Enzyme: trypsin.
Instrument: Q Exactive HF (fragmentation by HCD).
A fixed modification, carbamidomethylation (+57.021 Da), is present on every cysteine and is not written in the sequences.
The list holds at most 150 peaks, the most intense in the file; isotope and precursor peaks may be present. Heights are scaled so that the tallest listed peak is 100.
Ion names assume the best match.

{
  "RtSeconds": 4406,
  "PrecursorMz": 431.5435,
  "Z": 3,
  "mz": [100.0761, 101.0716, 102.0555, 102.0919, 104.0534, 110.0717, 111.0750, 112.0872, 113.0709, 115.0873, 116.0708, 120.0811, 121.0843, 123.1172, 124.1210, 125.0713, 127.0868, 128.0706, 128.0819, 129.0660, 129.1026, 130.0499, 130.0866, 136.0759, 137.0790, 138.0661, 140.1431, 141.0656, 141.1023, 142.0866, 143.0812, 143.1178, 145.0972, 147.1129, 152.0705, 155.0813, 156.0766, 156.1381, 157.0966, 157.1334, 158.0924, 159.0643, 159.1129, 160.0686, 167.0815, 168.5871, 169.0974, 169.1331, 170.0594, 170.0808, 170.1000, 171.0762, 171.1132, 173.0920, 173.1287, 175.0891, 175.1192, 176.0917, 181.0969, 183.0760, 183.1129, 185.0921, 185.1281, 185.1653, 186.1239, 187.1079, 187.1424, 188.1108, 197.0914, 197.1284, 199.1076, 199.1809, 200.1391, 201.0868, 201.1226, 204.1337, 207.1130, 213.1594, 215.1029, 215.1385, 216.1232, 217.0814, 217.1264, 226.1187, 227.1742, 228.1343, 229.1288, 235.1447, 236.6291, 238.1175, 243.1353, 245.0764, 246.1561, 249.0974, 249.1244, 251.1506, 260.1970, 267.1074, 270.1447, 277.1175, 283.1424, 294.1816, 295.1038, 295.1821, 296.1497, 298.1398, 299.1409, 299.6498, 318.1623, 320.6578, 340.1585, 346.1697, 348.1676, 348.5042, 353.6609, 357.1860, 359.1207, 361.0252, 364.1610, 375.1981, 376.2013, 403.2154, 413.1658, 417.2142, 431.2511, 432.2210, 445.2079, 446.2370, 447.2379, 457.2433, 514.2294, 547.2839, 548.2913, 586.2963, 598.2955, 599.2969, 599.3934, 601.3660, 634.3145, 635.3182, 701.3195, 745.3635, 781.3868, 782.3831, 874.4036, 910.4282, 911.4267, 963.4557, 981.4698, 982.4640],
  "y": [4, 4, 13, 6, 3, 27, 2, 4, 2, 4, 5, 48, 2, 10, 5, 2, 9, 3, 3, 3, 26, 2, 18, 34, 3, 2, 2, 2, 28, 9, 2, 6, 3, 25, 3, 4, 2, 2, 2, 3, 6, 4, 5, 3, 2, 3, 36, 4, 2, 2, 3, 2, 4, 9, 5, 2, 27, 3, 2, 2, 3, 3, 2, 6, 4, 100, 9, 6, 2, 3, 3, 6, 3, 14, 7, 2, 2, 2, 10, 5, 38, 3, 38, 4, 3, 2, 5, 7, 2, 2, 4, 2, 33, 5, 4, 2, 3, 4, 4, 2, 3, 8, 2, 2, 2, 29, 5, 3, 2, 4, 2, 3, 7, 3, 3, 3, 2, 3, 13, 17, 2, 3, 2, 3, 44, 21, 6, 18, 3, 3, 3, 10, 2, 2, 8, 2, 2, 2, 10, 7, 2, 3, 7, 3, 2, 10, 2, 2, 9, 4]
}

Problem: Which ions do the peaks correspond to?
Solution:
m/z 102.06: imm E
m/z 112.09: imm R-NH3
m/z 120.08: imm F
m/z 121.08: imm F isotope
m/z 158.09: y1-NH3+
m/z 175.12: y1+
m/z 187.11: a2+
m/z 188.11: a2+ isotope
m/z 197.09: b2-H2O+
m/z 215.10: b2+
m/z 229.13: y2-NH3+
m/z 246.16: y2+
m/z 298.14: internal PAE
m/z 299.14: internal PAE isotope
m/z 357.19: y3-H2O+
m/z 375.20: y3+
m/z 376.20: y3+ isotope
m/z 445.21: internal PAEF
m/z 446.24: y4+
m/z 447.24: y4+ isotope
m/z 547.28: y5+
m/z 548.29: y5+ isotope
m/z 634.31: y6+
m/z 635.32: y6+ isotope
m/z 781.39: y7+
m/z 782.38: y7+ isotope
m/z 910.43: y8+
m/z 911.43: y8+ isotope
m/z 963.46: y9-H2O+
m/z 981.47: y9+

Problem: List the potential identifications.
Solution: DVPAEFSTAEAR (secure)

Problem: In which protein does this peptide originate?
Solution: Cytochrome b-c1 complex subunit Rieske, mitochondrial (isp-1, O44512, Caenorhabditis elegans), residues 39 to 50.

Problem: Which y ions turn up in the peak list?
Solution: y1, y2, y3, y4, y5, y6, y7, y8 and y9.

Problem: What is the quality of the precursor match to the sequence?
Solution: From the calculated m/z, 431.5421, an error of +3.3 ppm follows.